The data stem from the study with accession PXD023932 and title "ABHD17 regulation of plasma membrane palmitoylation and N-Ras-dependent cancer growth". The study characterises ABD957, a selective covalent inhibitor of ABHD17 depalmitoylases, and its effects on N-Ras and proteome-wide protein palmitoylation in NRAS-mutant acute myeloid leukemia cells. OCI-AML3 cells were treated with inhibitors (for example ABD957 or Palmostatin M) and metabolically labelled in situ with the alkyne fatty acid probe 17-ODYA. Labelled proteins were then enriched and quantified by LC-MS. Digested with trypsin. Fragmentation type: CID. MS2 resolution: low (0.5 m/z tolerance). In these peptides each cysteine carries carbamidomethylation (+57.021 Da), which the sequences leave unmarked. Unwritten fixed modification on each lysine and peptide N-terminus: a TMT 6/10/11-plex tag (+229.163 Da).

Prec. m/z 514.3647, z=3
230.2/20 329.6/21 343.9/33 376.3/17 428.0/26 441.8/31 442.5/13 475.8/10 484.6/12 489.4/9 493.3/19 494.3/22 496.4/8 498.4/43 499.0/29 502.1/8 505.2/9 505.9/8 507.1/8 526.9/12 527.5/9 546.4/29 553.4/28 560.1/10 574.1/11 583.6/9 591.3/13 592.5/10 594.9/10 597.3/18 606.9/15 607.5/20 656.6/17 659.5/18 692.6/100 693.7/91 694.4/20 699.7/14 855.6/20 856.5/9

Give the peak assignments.
| m/z | ion |
|---|---|
| 376.3 | y1 |
| 489.4 | y2 |
| 546.4 | y3 |
| 659.5 | y4 |
| 855.6 | y6 |
| 606.9 | y7++ |
| 343.9 | b2++ |
| 441.8 | b4++ |
| 498.4 | b5++ |
| 526.9 | b6++ |
| 583.6 | b7++ |
| 856.5 | y6 isotope |

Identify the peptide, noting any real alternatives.
VKPVLGIK
Confidence: confident
Not ruled out: -

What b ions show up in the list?
b2, b4, b5, b6 and b7.

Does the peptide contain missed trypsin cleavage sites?
Zero missed sites.

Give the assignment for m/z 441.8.
m/z 441.8 represents b4++, namely the first 4 residues (VKPV), charge 2+.

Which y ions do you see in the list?
y1, y2, y3, y4, y6 and y7.